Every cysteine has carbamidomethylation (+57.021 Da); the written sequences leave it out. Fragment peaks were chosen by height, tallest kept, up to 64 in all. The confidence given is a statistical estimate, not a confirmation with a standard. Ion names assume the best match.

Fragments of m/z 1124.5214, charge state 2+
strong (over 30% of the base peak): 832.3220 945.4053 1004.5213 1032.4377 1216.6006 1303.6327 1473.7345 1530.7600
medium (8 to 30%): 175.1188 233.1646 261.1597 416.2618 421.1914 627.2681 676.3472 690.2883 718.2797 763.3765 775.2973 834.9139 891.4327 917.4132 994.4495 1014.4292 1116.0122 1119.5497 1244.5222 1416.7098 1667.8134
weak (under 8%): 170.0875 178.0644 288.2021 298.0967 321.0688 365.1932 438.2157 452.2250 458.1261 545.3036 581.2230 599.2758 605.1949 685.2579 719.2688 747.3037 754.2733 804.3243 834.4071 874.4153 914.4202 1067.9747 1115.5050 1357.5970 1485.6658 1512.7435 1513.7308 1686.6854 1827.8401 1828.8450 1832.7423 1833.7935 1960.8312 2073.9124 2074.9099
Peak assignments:
- y10+, 1216.60
- y14+, 1530.76
- y11+, 1303.63
- y8+, 1004.52
- y13+, 1473.73
- b8+, 945.41
- b9+, 1032.44
- b7+, 832.32
- b9-H2O+, 1014.43
- y6+, 763.38
- b5+, 718.28
- y1+, 175.12
- a5+, 690.29
- b6+, 775.30
- y15+, 1667.81
- b11+, 1244.52
- a8+, 917.41
- y3+, 416.26
- y12+, 1416.71
- y7+, 891.43
- b3+, 421.19
- y5+, 676.35
- y15++ M+1, 834.91
- a2+, 233.16
- y17++, 994.45
- y9+, 1119.55
- precursor-NH3++, 1116.01
- b2+, 261.16
- y2+, 288.20
- y4+, 545.30
- b12+, 1357.60
- internal-CH, 298.10
- b13+, 1485.67
- y15++, 834.41
- y14-NH3+, 1513.73
- b18+ M+1, 2074.91
- y16+ M+1, 1828.85
- internal-CCH, 458.13
- y18++, 1067.97
- y16+, 1827.84
- b18+, 2073.91
- b17+, 1960.83
- internal-HGGL, 365.19
- a6+, 747.30
- y16++, 914.42
- b15-NH3+, 1686.69
- a7+, 804.32
- b4+, 581.22
- internal-CC, 321.07
- precursor-H2O++, 1115.51
- y14-H2O+, 1512.74
- y7-NH3+, 874.42
- internal-FCCH, 605.19
Peptide: IFCCHGGLSPDLQSMEQIR
Conf.: 99%
Competing matches: none
Modifications: only the fixed ones
Chemical formula: C94H150N28O30S3
Mass error: +2.1 ppm
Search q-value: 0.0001
Residues the ladder does not order: none

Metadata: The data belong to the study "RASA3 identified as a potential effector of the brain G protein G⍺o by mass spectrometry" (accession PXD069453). Source organism: Mus musculus. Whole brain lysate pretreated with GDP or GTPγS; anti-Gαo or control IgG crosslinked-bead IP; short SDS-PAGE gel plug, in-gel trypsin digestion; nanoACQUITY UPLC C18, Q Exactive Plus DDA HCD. Recorded for this sample: material: whole brain lysate immunoprecipitate; treatment: control IgG IP; extract: gel plug in-gel tryptic digest. Digest: trypsin. Acquired on Q Exactive Plus with HCD.